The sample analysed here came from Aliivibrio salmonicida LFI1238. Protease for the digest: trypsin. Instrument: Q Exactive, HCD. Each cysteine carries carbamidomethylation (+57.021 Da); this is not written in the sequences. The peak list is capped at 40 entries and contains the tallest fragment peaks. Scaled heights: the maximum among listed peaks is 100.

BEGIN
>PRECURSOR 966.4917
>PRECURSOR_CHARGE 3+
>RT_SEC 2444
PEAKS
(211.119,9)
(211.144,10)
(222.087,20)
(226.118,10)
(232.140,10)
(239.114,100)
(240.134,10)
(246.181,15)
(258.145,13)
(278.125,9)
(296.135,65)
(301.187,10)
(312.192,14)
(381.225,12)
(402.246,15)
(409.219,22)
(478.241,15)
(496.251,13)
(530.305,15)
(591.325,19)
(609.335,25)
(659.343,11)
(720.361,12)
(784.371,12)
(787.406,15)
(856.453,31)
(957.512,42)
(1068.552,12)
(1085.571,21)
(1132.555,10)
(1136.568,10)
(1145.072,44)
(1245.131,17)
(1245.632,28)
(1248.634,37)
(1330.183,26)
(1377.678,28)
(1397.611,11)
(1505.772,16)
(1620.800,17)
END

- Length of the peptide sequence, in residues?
  Its length is 26 residues.

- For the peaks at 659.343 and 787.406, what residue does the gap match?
  They sit 128.063 apart, and that matches glutamine (Q) (residue mass 128.059).

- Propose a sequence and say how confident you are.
  THGISLPLTEEVDKEYQGLQEQGLGR
Match confidence: 99%

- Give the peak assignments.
  y2+ 232.140 | y4+ 402.246 | y5+ 530.305 | y6+ 659.343 | y7+ 787.406 | y9+ 957.512 | y10+ 1085.571 | y11+ 1248.634 | y12+ 1377.678 | y13+ 1505.772 | y14+ 1620.800 | y20++ 1145.072 | y22++ 1245.131 | y24++ 1330.183 | b2+ 239.114 | b3+ 296.135 | b4+ 409.219 | b5+ 496.251 | b6+ 609.335 | y10-NH3+ 1068.552 | y20-NH3++ 1136.568 | b3-H2O+ 278.125 | b5-H2O+ 478.241 | b6-H2O+ 591.325 | a2+ 211.119 | a4+ 381.225 | internal-LP 211.144 | internal-KE-H2O 240.134 | internal-KE 258.145 | internal-PLT 312.192 | y22++ iso1 1245.632

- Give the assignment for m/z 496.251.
  m/z 496.251: b5+, the first 5 residues (THGIS), charge 1+.

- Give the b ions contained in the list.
  b2, b3, b4, b5 and b6.

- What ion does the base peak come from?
  The ion b2+ accounts for m/z 239.114: the first 2 residues (TH), charge 1+.

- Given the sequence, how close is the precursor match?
  m/z calculated: 966.4928. Resulting error: -1.2 ppm.